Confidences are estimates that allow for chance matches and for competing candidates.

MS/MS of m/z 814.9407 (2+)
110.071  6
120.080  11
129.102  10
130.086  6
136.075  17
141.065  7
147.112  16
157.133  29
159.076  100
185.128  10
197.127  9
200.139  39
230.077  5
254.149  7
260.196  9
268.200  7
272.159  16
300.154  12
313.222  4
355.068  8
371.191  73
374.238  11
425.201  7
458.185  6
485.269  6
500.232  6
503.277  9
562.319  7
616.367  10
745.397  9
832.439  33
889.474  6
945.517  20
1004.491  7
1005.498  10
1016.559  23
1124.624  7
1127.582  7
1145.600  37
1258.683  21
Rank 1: AIE[+57.0215]IEALSEIENLK
Conf.: 0.75
Other possibilities: [+57.0215]-AIEIEALSEIENLK, probability 0.15
The fragments leave the site open.
Protein match: Major vault protein beta (mvpB, P54659)
Protein positions: 736-749
Protein's organism: Dictyostelium discoideum
Marked peaks, assuming the first: 129.102 -> y1-H2O | 130.086 -> y1-NH3 | 147.112 -> y1 | 157.133 -> a2 | 185.128 -> b2 | 254.149 -> int. ALS-H2O | 260.196 -> y2 | 272.159 -> int. ALS | 300.154 -> int. IE[+57.0215] | 371.191 -> b3 | 374.238 -> y3 | 485.269 -> y4-H2O | 500.232 -> int. E[+57.0215]IEA | 503.277 -> y4 | 616.367 -> y5 | 832.439 -> y7 | 945.517 -> y8 | 1016.559 -> y9 | 1127.582 -> y10-H2O | 1145.600 -> y10 | 1258.683 -> y11

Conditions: The study covers Dictyostelium discoideum and Salmonella enterica subsp. enterica serovar Typhimurium str. 14028S. Conditions of this sample: fraction: gel slice 3. Peptides were produced with trypsin as the protease. Instrument and fragmentation method: Q Exactive, HCD.